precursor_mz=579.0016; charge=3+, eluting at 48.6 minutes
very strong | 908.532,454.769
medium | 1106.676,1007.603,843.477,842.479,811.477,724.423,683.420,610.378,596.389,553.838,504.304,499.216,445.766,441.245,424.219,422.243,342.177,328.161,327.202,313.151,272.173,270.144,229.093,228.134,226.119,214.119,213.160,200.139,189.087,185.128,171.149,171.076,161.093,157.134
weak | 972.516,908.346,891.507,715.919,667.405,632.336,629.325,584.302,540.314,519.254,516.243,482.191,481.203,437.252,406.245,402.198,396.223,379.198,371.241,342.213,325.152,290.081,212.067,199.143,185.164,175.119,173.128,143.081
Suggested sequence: STVNNIVVPQSPKVPR
Confidence: confident
Alternative assignments: none found
Modified residues: none
Monoisotopic mass: 1733.9788 Da
Precursor mass error: +2.4 ppm
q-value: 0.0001
Protein's organism: Mus musculus
Residues the ladder does not order: S1-T2, P12-K13
Marked peaks: 175.119 y1; 272.173 y2; 371.241 y3; 596.389 y5; 683.420 y6; 342.213 y6^2; 811.477 y7; 406.245 y7^2; 908.532 y8; 454.769 y8^2; 1007.603 y9; 504.304 y9^2; 1106.676 y10; 553.838 y10^2; 610.378 y11^2; 667.405 y12^2; 724.423 y13^2; 189.087 b2; 402.198 b4; 516.243 b5; 629.325 b6; 891.507 y8-17; 445.766 y8-18^2; 171.076 b2-18; 270.144 b3-18; 499.216 b5-17; 161.093 a2; 171.149 internal-VV-28; 185.164 internal-IV-28; 199.143 internal-VV; 200.139 internal-NI-28; 213.160 internal-IV; 214.119 internal-VN; 226.119 internal-PQ; 228.134 internal-NI; 229.093 internal-NN; 313.151 internal-PQS; 327.202 internal-NIV; 328.161 internal-VNN; 342.177 internal-NNI; 441.245 internal-VNNI

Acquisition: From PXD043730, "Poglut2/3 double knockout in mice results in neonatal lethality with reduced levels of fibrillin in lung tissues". The sample analysed here came from Mus musculus. Digest: trypsin. MS2 spectra: HCD, acquired on Q Exactive.